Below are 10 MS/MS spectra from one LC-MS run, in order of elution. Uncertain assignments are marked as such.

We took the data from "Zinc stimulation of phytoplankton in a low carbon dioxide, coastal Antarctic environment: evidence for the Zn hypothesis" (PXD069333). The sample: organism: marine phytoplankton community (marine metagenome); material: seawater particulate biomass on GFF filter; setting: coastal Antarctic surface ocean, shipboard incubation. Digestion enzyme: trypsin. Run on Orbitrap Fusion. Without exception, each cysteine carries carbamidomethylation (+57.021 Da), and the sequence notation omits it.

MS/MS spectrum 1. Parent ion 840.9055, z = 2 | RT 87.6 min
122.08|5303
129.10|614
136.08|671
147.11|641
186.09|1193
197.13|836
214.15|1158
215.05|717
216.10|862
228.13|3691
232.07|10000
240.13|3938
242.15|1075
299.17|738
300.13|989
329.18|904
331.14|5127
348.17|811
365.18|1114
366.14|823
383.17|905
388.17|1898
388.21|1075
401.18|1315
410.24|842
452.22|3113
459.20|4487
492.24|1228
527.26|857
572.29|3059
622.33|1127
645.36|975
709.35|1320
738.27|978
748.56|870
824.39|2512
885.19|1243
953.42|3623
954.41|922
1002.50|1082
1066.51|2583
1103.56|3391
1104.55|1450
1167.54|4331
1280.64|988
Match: ANNTLTIEDSGIGM[Oxidation]TK
Assignment confidence: 99%
Other candidates: none
Peak annotations:
1167.54 → y11
228.13 → int GIG
953.42 → y9
1103.56 → y11-CH4SO
452.22 → y4
1066.51 → y10
824.39 → y8
709.35 → y7
401.18 → b4
186.09 → b2
622.33 → y6
300.13 → b3
1280.64 → y12
645.36 → y7-CH4SO
383.17 → b4-H2O
147.11 → y1
129.10 → y1-H2O

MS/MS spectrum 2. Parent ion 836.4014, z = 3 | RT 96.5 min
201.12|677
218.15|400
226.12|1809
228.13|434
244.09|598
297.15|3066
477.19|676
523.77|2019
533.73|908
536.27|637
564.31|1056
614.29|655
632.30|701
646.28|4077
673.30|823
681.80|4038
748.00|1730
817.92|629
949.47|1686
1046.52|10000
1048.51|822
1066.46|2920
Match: SVEMHHEALQEAVPGDNVGFNVK
Assignment confidence: 60%
Other candidates: none
Peak annotations:
1046.52 → y10
646.28 → b11^2
681.80 → b12^2
523.77 → y10^2
949.47 → y9
564.31 → y5

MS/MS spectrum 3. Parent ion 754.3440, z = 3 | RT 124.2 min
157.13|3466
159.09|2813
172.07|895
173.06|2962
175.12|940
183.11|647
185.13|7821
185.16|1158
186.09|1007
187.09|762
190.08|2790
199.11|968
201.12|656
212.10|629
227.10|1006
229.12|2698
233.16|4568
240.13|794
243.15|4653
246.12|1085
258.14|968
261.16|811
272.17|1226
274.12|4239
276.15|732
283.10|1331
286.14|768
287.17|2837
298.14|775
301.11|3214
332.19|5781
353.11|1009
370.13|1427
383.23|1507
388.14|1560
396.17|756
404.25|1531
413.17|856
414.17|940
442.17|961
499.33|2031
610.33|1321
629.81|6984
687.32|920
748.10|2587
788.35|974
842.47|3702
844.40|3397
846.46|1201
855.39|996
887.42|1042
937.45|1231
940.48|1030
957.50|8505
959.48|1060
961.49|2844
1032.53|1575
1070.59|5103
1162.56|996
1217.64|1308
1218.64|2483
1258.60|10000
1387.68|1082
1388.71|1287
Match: DGQSWLDSNPEADAEEIKEK
Assignment confidence: 99%
Other candidates: none
Peak annotations:
1258.60 → y11
629.81 → y11^2
844.40 → y15^2
301.11 → b3
173.06 → b2
961.49 → y8
159.09 → immonium W
499.33 → y4-H2O
1032.53 → y9
388.14 → b4
404.25 → y3
370.13 → b4-H2O
283.10 → b3-H2O
937.45 → y16^2
846.46 → y7
258.14 → y2-H2O
687.32 → b6
413.17 → int PEAD
298.14 → int PEA
276.15 → y2

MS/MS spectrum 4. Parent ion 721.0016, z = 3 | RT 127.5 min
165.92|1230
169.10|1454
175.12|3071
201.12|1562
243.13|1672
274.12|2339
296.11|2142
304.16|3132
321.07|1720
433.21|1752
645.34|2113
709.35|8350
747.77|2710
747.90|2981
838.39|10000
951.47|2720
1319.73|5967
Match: ICCYLKEDQLEYLEER
Assignment confidence: 90%
Other candidates: none
Peak annotations:
838.39 → b6
709.35 → y5
304.16 → y2
175.12 → y1
951.47 → y7
274.12 → b2
433.21 → y3
243.13 → int LE

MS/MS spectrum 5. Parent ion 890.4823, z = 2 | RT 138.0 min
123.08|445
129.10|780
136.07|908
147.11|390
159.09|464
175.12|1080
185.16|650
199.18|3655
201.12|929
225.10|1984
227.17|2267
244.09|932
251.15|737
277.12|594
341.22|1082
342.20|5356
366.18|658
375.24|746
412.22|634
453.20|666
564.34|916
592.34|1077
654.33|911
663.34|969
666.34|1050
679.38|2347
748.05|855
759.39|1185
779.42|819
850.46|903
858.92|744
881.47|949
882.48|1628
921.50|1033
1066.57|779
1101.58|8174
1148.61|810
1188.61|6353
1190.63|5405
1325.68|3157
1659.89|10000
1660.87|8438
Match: LIDIHSPSNSVLESLR
Assignment confidence: 90%
Other candidates: none
Peak annotations:
1101.58 → y10
1188.61 → y11
342.20 → b3
199.18 → a2
1325.68 → y12
679.38 → b6
227.17 → b2
225.10 → int HS
175.12 → y1
592.34 → b5
663.34 → y12^2
881.47 → precursor-H2O^2
201.12 → int SL
654.33 → y12-H2O^2
375.24 → y3
251.15 → int IH
453.20 → int DIHS
366.18 → int DIH

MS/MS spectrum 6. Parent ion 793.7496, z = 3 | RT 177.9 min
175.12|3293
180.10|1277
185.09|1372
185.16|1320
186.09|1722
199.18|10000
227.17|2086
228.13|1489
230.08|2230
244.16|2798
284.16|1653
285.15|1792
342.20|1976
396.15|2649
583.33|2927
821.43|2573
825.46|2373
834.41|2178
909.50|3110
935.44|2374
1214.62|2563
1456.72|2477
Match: LIDNPSVIAGGGAIEM[Oxidation]ELSAHLR
Assignment confidence: 90%
Other candidates: none
Peak annotations:
199.18 → a2
175.12 → y1
583.33 → y5
1214.62 → y10
1456.72 → y14
825.46 → y7
230.08 → int DN
227.17 → b2
342.20 → b3
186.09 → int AGG
284.16 → int PSV
185.09 → int PS

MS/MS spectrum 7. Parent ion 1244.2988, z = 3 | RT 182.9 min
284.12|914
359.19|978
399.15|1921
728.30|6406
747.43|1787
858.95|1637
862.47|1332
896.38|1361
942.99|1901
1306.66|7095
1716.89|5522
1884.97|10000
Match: GSITSVQAIYVPADDLTDPAPATTFSHLDATTVLSR
Assignment confidence: 60%
Other candidates: none
Peak annotations:
1884.97 → y18
1716.89 → y16
399.15 → int PADD
942.99 → y18^2
747.43 → y7
858.95 → y16^2
359.19 → b4
284.12 → int PAD

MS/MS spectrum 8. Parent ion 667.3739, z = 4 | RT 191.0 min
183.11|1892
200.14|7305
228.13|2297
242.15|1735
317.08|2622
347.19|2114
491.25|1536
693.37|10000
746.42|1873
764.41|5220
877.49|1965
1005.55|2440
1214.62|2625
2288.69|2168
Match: NIPGVELANVNSLNLLQLAPGGHLGR
Assignment confidence: 60%
Other candidates: none
Peak annotations:
693.37 → y7
200.14 → a2
764.41 → y8
1005.55 → y10
228.13 → b2
347.19 → y7^2
877.49 → y9
242.15 → int LQ

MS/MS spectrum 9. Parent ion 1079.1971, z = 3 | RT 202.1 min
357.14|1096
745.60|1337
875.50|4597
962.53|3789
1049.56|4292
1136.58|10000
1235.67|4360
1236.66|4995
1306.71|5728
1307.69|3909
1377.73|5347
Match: M[Oxidation]KEGQNDIYYITGESIAAVSSSPFLETLR
Assignment confidence: 90%
Other candidates: none
Peak annotations:
1136.58 → y10
1306.71 → y12
1377.73 → y13
875.50 → y7
1235.67 → y11
1049.56 → y9
962.53 → y8

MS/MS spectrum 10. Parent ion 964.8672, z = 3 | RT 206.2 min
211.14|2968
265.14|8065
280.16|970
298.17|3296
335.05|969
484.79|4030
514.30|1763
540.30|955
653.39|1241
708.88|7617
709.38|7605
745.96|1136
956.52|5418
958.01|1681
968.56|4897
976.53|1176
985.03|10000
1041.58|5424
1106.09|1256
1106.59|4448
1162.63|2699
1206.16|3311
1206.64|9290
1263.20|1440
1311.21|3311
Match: TGLPLSLELGPGILDGIYDGIQRPLER
Assignment confidence: 90%
Other candidates: none
Peak annotations:
985.03 → y18^2
708.88 → y12^2
1041.58 → y19^2
956.52 → y17^2
968.56 → y8
484.79 → y8^2
1206.16 → y22^2
1311.21 → y24^2
298.17 → int PLS
211.14 → int LP
1162.63 → y21^2
514.30 → y4
1106.09 → y20^2
653.39 → int PLSLEL
976.53 → y18-NH3^2
280.16 → int PLS-H2O
540.30 → int PLSLE